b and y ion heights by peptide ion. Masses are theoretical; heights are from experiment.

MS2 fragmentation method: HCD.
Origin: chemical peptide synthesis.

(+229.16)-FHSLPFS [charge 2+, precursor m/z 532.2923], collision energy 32
253.12	0.170 y2
350.17	0.760 y3
357.71	0.300 b4²⁺
377.24	0.080 b1
406.24	0.120 b5²⁺
463.26	0.030 y4
479.77	0.050 b6²⁺
514.30	0.190 b2
601.33	0.700 b3
714.41	1.000 b4

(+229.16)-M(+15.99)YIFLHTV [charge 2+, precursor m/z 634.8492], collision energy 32
110.07	1.000 imm H
118.09	0.020 y1
219.13	0.110 y2
356.19	0.260 y3
377.21	0.030 b1
469.28	0.020 y4
525.79	0.330 b6²⁺
540.27	0.090 b2
576.31	0.330 b7²⁺
616.35	0.020 y5
653.35	0.200 b3
800.42	0.530 b4
913.51	0.840 b5
1050.56	0.030 b6

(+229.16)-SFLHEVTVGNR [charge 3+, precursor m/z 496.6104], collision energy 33
175.12	0.100 y1
317.20	0.040 b1
346.18	0.140 y3
357.71	0.550 b4²⁺
422.23	0.630 b5²⁺
445.25	0.130 y4
456.24	0.060 y8²⁺
464.27	0.290 b2
471.77	0.080 b6²⁺
522.29	0.030 b7²⁺
546.30	0.480 y5
577.35	1.000 b3
645.37	0.480 y6
657.36	0.030 b10²⁺
714.41	0.070 b4
774.41	0.420 y7
843.46	0.030 b5
911.47	0.050 y8

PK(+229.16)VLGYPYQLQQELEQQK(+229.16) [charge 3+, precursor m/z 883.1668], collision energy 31
277.70	0.020 b3²⁺
362.75	0.030 b5²⁺
376.28	0.570 y1
437.76	0.020 y5²⁺
444.28	0.090 b6²⁺
455.32	0.080 b2
492.81	0.140 b7²⁺
504.33	0.370 y2
554.39	0.180 b3
574.34	0.070 b8²⁺
630.34	0.110 y8²⁺
632.39	0.440 y3
638.37	0.380 b9²⁺
667.47	0.220 b4
694.91	0.250 b10²⁺
724.49	0.180 b5
750.91	0.030 y10²⁺
758.94	0.160 b11²⁺
761.44	0.570 y4
822.97	0.180 b12²⁺
874.52	0.550 y5
880.97	0.110 y12²⁺
887.56	1.000 b6
944.03	0.050 b14²⁺
1003.56	0.400 y6
1008.55	0.050 b15²⁺
1131.62	0.420 y7
1136.61	0.040 b17²⁺
1147.67	0.220 b8
1259.68	0.330 y8
1275.73	0.280 b9
1372.76	0.210 y9
1388.81	0.150 b10
1500.82	0.030 y10

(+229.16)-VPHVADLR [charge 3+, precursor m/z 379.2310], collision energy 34
175.12	0.140 y1
282.18	0.550 b3²⁺
288.20	1.000 y2
329.24	0.740 b1
331.71	0.050 b4²⁺
355.70	0.020 y6²⁺
367.23	0.020 b5²⁺
403.23	0.040 y3
404.23	0.020 y7²⁺
424.75	0.060 b6²⁺
426.29	0.190 b2
474.27	0.150 y4
563.35	0.130 b3
573.34	0.120 y5
710.39	0.010 y6

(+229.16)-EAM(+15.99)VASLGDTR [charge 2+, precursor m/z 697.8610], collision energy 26
175.12	0.030 y1
276.17	1.000 y2
359.21	0.070 b1
430.25	0.030 b2
448.22	0.010 y4
577.29	0.030 b3
648.33	0.010 y6
676.35	0.050 b4
719.37	0.030 y7
747.39	0.030 b5
818.44	0.020 y8
834.42	0.030 b6
947.51	0.030 b7
1004.53	0.040 b8
1036.51	0.040 y10
1119.56	0.590 b9

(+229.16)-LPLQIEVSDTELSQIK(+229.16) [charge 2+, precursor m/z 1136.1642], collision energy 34
343.25	1.000 b1
376.28	0.652 y1
489.36	0.217 y2
553.39	0.130 b3
617.42	0.087 y3
681.45	0.304 b4
704.45	0.174 y4
794.53	0.174 b5
817.53	0.174 y5
923.58	0.217 b6
946.58	0.043 y6
965.04	0.087 y15²⁺
1022.64	0.174 b7
1047.62	0.174 y7
1109.68	0.043 b8
1162.65	0.087 y8
1224.70	0.174 b9
1249.68	0.261 y9
1348.75	0.130 y10
1477.79	0.217 y11
1590.88	0.043 y12
1929.07	0.087 y15

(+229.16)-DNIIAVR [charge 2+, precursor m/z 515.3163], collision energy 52
175.12	0.650 y1
274.19	0.060 y2
345.20	0.340 b1
458.31	0.050 y4
459.24	1.000 b2
572.32	0.390 b3
685.41	0.120 b4

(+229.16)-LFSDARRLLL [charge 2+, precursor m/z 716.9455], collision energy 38
132.10	0.070 y1
245.19	0.060 y2
343.25	0.500 b1
371.26	0.080 y6²⁺
460.26	0.030 b6²⁺
490.32	0.180 b2
514.37	0.220 y4
538.31	0.210 b7²⁺
545.82	0.050 y9²⁺
577.35	0.080 b3
594.86	0.180 b8²⁺
651.40	0.550 b9²⁺
670.47	0.030 y5
692.38	1.000 b4
741.51	0.560 y6
763.42	0.070 b5
856.54	0.030 y7
919.52	0.050 b6
943.57	0.030 y8
1090.64	0.060 y9

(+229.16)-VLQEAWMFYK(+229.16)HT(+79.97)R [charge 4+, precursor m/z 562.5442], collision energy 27
175.12	0.110 y1
329.24	0.130 b1
387.53	0.140 y6³⁺
442.32	0.420 b2
493.24	0.220 y8³⁺
507.26	0.190 y5²⁺
570.38	0.540 b3
580.79	0.900 y6²⁺
646.31	0.880 y7²⁺
699.42	0.820 b4
739.35	1.000 y8²⁺
770.46	0.990 b5
774.87	0.250 y9²⁺
839.39	0.160 y10²⁺
956.54	0.210 b6

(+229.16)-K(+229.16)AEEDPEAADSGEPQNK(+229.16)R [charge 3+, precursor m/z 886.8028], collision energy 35
175.12	0.190 y1
436.27	0.570 y5²⁺
516.29	0.920 b5²⁺
572.82	0.800 y8²⁺
587.43	0.160 b1
629.34	0.220 b7²⁺
646.42	0.060 y3
658.47	0.060 b2
664.86	0.220 b8²⁺
700.38	0.080 b9²⁺
701.37	0.230 y11²⁺
757.89	0.100 b10²⁺
787.51	0.070 b3
814.42	0.980 y13²⁺
871.53	0.190 y5
916.55	0.100 b4
1031.58	1.000 b5
1036.49	0.060 y17²⁺
1144.63	0.270 y8
1242.64	0.120 b17²⁺
1257.67	0.090 b7
1259.65	0.160 y9
1330.69	0.100 y10
1401.73	0.100 y11
1514.77	0.250 b10
1627.82	0.240 y13
1787.87	0.080 b13

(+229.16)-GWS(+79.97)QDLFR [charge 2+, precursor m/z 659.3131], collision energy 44
175.12	1.000 y1
287.19	0.300 b1
322.19	0.140 y2
435.27	0.740 y3
473.27	0.160 b2
550.30	0.070 y4
678.36	0.070 y5

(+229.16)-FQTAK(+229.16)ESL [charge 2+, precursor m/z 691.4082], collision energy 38
132.10	0.020 y1
219.13	0.030 y2
377.24	1.000 b1
505.30	0.670 b2
517.82	0.420 b5²⁺
582.34	0.880 b6²⁺
606.34	0.400 b3
625.86	0.510 b7²⁺
677.38	0.370 b4
705.43	0.360 y4
776.47	0.330 y5
877.52	0.560 y6
1005.58	0.440 y7